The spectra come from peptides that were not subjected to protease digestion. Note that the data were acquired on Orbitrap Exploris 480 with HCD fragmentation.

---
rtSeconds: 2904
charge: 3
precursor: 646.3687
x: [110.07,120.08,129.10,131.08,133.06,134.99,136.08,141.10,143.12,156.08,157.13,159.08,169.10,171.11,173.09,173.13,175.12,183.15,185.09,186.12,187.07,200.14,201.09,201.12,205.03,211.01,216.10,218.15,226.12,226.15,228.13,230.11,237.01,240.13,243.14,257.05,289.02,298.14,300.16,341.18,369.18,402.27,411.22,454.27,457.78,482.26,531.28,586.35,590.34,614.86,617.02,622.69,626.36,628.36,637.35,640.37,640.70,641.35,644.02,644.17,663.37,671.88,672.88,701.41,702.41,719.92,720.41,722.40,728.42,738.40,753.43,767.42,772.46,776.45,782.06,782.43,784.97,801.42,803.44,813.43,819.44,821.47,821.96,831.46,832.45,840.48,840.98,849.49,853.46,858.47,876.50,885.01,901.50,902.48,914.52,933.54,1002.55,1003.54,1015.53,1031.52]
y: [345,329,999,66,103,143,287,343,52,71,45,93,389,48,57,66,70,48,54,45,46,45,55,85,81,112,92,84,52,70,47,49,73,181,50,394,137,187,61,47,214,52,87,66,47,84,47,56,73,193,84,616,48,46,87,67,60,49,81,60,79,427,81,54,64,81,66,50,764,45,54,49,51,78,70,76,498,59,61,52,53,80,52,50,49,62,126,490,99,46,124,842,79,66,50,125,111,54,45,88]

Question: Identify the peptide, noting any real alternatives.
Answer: APAEILNGKEISAQIRAR (99%)

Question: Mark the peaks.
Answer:
* 175.12 = y(1)
* 457.78 = y(8)++
* 586.35 = y(10)++
* 614.86 = y(11)++
* 671.88 = y(12)++
* 728.42 = y(13)++
* 784.97 = y(14)++
* 849.49 = y(15)++
* 885.01 = y(16)++
* 590.34 = y(16)+++
* 933.54 = y(17)++
* 622.69 = y(17)+++
* 169.10 = b(2)
* 240.13 = b(3)
* 369.18 = b(4)
* 482.26 = b(5)
* 663.37 = y(12)-NH3++
* 719.92 = y(13)-NH3++
* 776.45 = y(14)-NH3++
* 840.48 = y(15)-H2O++
* 840.98 = y(15)-NH3++
* 876.50 = b(9)-H2O
* 141.10 = a(2)
* 341.18 = a(4)
* 454.27 = a(5)
* 640.37 = p-H2O+++
* 640.70 = p-NH3+++
* 131.08 = internal SA-CO
* 159.08 = internal SA
* 173.09 = internal AE-CO
* 173.13 = internal IS-CO
* 186.12 = internal GK
* 200.14 = internal LN-CO
* 201.09 = internal AE
* 201.12 = internal IS
* 228.13 = internal LN
* 243.14 = internal EI
* 298.14 = internal PAE
* 411.22 = internal PAEI